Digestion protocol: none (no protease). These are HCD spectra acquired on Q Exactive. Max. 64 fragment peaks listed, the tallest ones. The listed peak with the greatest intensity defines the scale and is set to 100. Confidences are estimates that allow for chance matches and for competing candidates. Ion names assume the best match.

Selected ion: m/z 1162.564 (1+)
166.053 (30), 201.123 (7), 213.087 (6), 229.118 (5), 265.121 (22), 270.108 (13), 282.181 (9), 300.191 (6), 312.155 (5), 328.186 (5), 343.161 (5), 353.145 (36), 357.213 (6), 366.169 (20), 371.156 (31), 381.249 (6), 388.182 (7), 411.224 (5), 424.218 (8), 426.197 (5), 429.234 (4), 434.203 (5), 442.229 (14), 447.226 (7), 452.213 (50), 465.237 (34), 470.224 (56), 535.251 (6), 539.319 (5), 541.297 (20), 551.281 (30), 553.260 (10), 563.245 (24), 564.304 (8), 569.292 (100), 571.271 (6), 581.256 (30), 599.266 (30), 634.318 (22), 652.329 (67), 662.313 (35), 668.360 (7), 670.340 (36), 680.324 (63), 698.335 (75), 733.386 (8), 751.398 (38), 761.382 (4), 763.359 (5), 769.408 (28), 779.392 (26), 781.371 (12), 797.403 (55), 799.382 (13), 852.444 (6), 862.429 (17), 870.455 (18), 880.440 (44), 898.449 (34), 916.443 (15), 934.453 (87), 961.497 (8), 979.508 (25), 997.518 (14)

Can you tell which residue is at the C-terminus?
Methionine [M].

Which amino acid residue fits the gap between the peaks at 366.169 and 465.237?
A difference of 99.068 is observed; it matches valine (V), residue mass 99.068.

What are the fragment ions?
| m/z | ion |
|---|---|
| 569.29 | int(PDGTVV) |
| 934.45 | y9 |
| 698.34 | b7 |
| 680.32 | b7-H2O |
| 470.22 | int(PDGTV) |
| 797.40 | b8 |
| 880.44 | b9-H2O |
| 670.34 | a7 |
| 898.45 | b9 |
| 465.24 | y4 |
| 371.16 | int(PDGT) |
| 581.26 | b6-H2O |
| 166.05 | y1 |
| 599.27 | b6 |
| 769.41 | a8 |
| 779.39 | b8-H2O |
| 979.51 | b10-H2O |
| 265.12 | y2 |
| 366.17 | y3 |
| 870.46 | a9 |
| 916.44 | y9-H2O |
| 997.52 | b10 |
| 270.11 | int(PDG) |
| 282.18 | int(TVV-H2O) |
| 564.30 | y5 |
| 201.12 | a2 |
| 447.23 | y4-H2O |
| 300.19 | int(TVV) |
| 213.09 | int(PD) |
| 571.27 | a6 |
| 357.21 | int(GTVV) |
| 229.12 | b2 |
| 312.16 | int(VPD) |

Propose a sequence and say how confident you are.
1. EVPDGTVVTVM(ox) (99%)

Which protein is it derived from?
Runt-related transcription factor 2 (RUNX2, Q13950), residues 147 to 157.

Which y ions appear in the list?
y1, y2, y3, y4, y5 and y9.

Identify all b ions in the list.
b2, b6, b7, b8, b9 and b10.

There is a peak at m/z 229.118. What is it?
m/z 229.118 is identified as b2, representing the first 2 residues (EV), charge 1+.